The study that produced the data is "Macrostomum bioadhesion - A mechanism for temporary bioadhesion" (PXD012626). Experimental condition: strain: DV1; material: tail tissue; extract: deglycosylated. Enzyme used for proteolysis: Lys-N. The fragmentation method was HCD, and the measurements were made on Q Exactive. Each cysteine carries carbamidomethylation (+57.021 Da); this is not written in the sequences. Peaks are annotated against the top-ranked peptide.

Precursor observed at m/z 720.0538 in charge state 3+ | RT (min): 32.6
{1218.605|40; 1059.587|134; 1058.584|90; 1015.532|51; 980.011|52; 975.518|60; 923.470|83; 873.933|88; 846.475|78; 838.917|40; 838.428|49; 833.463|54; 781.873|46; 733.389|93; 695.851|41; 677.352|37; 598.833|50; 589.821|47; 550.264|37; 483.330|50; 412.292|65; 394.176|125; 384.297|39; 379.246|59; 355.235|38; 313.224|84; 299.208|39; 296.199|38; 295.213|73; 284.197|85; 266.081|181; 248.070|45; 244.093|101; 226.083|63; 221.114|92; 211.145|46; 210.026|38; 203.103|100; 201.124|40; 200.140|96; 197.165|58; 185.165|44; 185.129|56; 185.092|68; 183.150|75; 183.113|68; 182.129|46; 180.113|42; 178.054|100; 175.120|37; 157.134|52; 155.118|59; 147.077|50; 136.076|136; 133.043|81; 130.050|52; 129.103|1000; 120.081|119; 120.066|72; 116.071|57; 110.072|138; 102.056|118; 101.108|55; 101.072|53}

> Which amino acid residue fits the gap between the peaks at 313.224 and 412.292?
gap=99.068; residue=valine (V); residue mass=99.068

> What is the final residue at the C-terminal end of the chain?
Serine, written S.

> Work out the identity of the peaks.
{"266.081": "y2", "394.176": "y3", "550.264": "y5", "695.851": "y12++", "781.873": "y14++", "873.933": "y16++", "923.470": "y17++", "980.011": "y18++", "1015.532": "y19++", "677.352": "y19+++", "200.140": "b2", "313.224": "b3", "412.292": "b4", "483.330": "b5", "833.463": "b16++", "248.070": "y2-H2O", "182.129": "b2-H2O", "183.113": "b2-NH3", "295.213": "b3-H2O", "296.199": "b3-NH3", "101.108": "a1", "384.297": "a4", "284.197": "internal AIV", "355.235": "internal AIVA", "110.072": "imm. H", "133.043": "imm. C(cam)", "136.076": "imm. Y"}

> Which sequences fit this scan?
KAIVAIGDYDRHVGLGVKCS
ID confidence: 99%